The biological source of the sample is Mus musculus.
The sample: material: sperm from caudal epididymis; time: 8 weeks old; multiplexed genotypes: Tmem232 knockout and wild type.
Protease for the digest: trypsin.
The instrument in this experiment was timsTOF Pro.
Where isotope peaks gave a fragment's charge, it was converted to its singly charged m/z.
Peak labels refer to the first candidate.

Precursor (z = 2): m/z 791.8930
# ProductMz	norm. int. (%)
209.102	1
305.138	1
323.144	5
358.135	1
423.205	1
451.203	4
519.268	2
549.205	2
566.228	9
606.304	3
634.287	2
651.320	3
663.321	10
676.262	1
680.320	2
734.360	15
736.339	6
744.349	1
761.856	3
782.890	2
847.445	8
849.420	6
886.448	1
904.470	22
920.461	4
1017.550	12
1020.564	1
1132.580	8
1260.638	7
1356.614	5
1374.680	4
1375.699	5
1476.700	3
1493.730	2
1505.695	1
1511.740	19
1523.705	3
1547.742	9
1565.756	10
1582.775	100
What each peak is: y4 (519.268), y5 +S (606.304), y6 +G (663.321), y7 +A (734.360), y8 +L (847.445), y9 +G (904.470), y10 +L (1017.550), y11 +D (1132.580), y12 +Q (1260.638), y13 +N (1374.680), y14 +H (1511.740), b2 +AH (209.102), b3 +N (323.144), b4 +Q (451.203), b5 +D (566.228), b7 +LG (736.339), b8 +L (849.420), b9 +A (920.461), y9-H2O (886.448), y14-H2O (1493.730), b3-H2O (305.138), b5-NH3 (549.205), precursor-H2O²⁺ (782.890), precursor (1582.775), int NQD (358.135)
Sequences that fit:
- AHNQDLGLAGSC[+57.0215]LAR (0.99)
PTMs: carbamidomethylation on C12
Chemical formula: C64H107N23O22S
Explained intensity: 84%
Bond coverage: 11 of 14
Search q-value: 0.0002
Neutral mass: 1581.771 Da
Order not fixed by the main ion series: C12-R15